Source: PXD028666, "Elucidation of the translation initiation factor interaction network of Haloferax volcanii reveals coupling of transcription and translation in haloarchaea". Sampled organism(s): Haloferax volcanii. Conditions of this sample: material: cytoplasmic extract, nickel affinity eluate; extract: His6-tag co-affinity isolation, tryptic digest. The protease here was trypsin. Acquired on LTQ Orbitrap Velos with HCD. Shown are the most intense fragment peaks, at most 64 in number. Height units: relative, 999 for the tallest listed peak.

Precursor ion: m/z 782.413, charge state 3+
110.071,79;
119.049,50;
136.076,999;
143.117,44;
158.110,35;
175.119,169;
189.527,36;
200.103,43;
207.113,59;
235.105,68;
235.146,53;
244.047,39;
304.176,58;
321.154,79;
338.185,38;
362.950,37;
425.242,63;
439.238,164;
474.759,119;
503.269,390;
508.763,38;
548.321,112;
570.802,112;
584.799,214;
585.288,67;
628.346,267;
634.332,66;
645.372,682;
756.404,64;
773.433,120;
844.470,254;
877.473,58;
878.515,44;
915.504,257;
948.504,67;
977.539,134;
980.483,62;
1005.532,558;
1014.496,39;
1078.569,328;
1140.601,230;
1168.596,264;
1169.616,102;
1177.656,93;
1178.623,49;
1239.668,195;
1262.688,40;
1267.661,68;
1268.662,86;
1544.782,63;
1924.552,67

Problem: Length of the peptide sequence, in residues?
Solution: Residue count: 20.

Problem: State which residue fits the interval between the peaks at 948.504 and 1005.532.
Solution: The residue matching the gap of 57.028 is glycine (G), residue mass 57.021.

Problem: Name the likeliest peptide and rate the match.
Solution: HMRPLIEAGYVYAAQPPLYR
How sure: 99%

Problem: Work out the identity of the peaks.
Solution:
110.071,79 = Imm-H;
119.049,50 = n/a;
136.076,999 = Imm-Y;
143.117,44 = n/a;
158.110,35 = n/a;
175.119,169 = y1;
189.527,36 = n/a;
200.103,43 = int(AQ);
207.113,59 = n/a;
235.105,68 = n/a;
235.146,53 = n/a;
244.047,39 = n/a;
304.176,58 = n/a;
321.154,79 = y2-NH3;
338.185,38 = y2;
362.950,37 = n/a;
425.242,63 = n/a;
439.238,164 = b7++;
474.759,119 = b8++;
503.269,390 = b9++;
508.763,38 = n/a;
548.321,112 = y4;
570.802,112 = n/a;
584.799,214 = b10++;
585.288,67 = n/a;
628.346,267 = y5-NH3;
634.332,66 = b11++;
645.372,682 = y5;
756.404,64 = y6-NH3;
773.433,120 = y6;
844.470,254 = y7;
877.473,58 = b7;
878.515,44 = n/a;
915.504,257 = y8;
948.504,67 = b8;
977.539,134 = a9;
980.483,62 = n/a;
1005.532,558 = b9;
1014.496,39 = n/a;
1078.569,328 = y9;
1140.601,230 = a10;
1168.596,264 = b10;
1169.616,102 = n/a;
1177.656,93 = n/a;
1178.623,49 = n/a;
1239.668,195 = a11;
1262.688,40 = n/a;
1267.661,68 = b11;
1268.662,86 = b11 13C;
1544.782,63 = n/a;
1924.552,67 = n/a

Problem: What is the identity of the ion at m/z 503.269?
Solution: At m/z 503.269: b9++, corresponding to the first 9 residues (HMRPLIEAG), charge 2+.